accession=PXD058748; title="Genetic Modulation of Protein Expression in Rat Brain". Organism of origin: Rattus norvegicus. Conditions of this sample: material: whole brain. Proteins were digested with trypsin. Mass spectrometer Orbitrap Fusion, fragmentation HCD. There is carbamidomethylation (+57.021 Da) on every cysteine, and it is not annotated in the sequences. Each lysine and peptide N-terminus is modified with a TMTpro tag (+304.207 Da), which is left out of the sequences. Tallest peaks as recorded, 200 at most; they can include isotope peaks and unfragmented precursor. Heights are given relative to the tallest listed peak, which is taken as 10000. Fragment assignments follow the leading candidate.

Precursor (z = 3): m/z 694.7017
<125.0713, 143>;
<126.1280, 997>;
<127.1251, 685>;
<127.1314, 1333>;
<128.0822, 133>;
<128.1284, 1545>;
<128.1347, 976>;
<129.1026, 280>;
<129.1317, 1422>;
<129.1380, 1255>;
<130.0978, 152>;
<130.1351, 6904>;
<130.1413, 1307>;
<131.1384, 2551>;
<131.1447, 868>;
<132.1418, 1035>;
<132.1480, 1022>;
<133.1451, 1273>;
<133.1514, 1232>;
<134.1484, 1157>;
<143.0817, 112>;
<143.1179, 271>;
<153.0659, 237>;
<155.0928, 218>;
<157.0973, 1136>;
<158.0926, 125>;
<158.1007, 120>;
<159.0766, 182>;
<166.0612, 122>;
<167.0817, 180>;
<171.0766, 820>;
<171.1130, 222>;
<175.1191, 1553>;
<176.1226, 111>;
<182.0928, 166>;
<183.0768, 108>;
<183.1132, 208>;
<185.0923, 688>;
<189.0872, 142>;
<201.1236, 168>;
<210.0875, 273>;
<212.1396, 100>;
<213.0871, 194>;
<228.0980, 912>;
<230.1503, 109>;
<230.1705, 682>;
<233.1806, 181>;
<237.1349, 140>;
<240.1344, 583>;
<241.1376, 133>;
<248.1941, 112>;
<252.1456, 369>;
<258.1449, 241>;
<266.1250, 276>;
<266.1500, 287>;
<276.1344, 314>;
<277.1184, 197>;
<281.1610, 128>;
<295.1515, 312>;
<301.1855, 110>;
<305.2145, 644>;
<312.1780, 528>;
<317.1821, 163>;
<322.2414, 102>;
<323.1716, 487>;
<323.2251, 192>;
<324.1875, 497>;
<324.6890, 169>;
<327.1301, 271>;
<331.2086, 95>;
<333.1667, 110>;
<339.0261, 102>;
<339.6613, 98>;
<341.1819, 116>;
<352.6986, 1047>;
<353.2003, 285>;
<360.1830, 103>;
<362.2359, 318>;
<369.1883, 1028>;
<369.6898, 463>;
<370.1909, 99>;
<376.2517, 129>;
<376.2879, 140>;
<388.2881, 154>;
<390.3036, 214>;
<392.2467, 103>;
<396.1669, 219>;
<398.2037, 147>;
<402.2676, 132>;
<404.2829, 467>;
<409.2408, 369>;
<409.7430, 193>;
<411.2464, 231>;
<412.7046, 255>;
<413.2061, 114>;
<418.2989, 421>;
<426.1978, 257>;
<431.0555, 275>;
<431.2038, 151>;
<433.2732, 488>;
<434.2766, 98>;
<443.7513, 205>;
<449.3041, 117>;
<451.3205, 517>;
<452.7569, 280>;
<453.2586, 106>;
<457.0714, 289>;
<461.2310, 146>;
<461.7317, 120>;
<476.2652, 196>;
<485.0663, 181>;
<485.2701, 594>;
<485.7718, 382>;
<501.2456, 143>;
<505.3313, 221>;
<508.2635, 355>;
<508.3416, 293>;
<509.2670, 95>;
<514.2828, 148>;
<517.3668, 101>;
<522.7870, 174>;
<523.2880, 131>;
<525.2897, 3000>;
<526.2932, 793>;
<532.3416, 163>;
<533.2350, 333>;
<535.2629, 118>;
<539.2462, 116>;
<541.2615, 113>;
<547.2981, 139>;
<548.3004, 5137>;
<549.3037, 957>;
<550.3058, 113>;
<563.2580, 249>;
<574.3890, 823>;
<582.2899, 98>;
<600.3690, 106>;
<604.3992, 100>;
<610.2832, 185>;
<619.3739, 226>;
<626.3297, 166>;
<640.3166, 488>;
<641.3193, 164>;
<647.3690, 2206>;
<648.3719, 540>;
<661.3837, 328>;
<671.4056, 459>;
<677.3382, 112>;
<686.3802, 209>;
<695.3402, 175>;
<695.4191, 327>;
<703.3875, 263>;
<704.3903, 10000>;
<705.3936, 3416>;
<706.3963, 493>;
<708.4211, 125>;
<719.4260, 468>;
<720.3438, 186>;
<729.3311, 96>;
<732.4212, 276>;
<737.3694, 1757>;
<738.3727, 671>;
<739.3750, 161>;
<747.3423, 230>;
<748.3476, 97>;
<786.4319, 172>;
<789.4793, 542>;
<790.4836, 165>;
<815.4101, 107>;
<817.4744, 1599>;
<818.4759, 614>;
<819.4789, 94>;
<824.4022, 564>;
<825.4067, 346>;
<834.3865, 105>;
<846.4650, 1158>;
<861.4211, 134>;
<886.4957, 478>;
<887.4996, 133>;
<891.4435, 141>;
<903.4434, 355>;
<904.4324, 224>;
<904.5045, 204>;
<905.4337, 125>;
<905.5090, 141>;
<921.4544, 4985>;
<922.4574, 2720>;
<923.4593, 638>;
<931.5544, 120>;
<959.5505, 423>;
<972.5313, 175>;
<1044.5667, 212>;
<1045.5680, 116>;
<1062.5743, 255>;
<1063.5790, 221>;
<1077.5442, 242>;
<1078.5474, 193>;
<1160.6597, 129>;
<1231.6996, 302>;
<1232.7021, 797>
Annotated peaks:
175.1191	y1+
312.1780	y2+
411.2464	y3+
525.2897	y4+
640.3166	y5+
737.3694	y6+
369.1883	y6++
824.4022	y7+
412.7046	y7++
921.4544	y8+
461.2310	y8++
1077.5442	y10+
362.2359	b1+
433.2732	b2+
548.3004	b3+
647.3690	b4+
704.3903	b5+
817.4744	b6+
904.5045	b7+
1062.5743	b9+
158.0926	y1-NH3+
295.1515	y2-NH3+
508.2635	y4-NH3+
720.3438	y6-NH3+
360.1830	y6-H2O++
903.4434	y8-H2O+
904.4324	y8-NH3+
686.3802	b5-H2O+
886.4957	b7-H2O+
1044.5667	b9-H2O+
619.3739	a4+
789.4793	a6+
129.1026	internal VG-CO
143.1179	internal GL-CO
157.0973	internal VG
159.0766	internal TG
167.0817	internal PS-H2O
171.0766	internal ST-H2O
171.1130	internal GL
183.1132	internal LS-H2O
185.0923	internal PS
189.0872	internal ST
201.1236	internal LS
213.0871	internal PD
237.1349	internal VH
240.1344	internal GLS-H2O
258.1449	internal GLS
327.1301	internal PDN
341.1819	internal GVPS
426.1978	internal PDNV
563.2580	internal PDNVH
610.2832	internal PSPDNV
305.2145	whole tag
126.1280	tag reporter
127.1251	tag reporter
127.1314	tag reporter
128.1284	tag reporter
128.1347	tag reporter
129.1317	tag reporter
129.1380	tag reporter
130.1351	tag reporter
130.1413	tag reporter
131.1384	tag reporter
131.1447	tag reporter
132.1418	tag reporter
132.1480	tag reporter
133.1451	tag reporter
133.1514	tag reporter
134.1484	tag reporter
158.1007	internal VG 13C
176.1226	y1+ 13C
241.1376	internal GLS-H2O 13C
369.6898	y6++ 13C
370.1909	y6++ 13C2
413.2061	y7++ 13C
434.2766	b2+ 13C
461.7317	y8++ 13C
509.2670	y4-NH3+ 13C
526.2932	y4+ 13C
549.3037	b3+ 13C
550.3058	b3+ 13C2
641.3193	y5+ 13C
648.3719	b4+ 13C
705.3936	b5+ 13C
706.3963	b5+ 13C2
738.3727	y6+ 13C
739.3750	y6+ 13C2
790.4836	a6+ 13C
818.4759	b6+ 13C
819.4789	b6+ 13C2
825.4067	y7+ 13C
887.4996	b7-H2O+ 13C
905.4337	y8-NH3+ 13C
905.5090	b7+ 13C
922.4574	y8+ 13C
923.4593	y8+ 13C2
1045.5680	b9-H2O+ 13C
1063.5790	b9+ 13C
1078.5474	y10+ 13C
Putative peptide: GADVGLSTGVPSPDNVHR
ID confidence: near certain
PTMs: only the fixed ones; Matched intensity: 77%; Bond coverage: 17 of 17; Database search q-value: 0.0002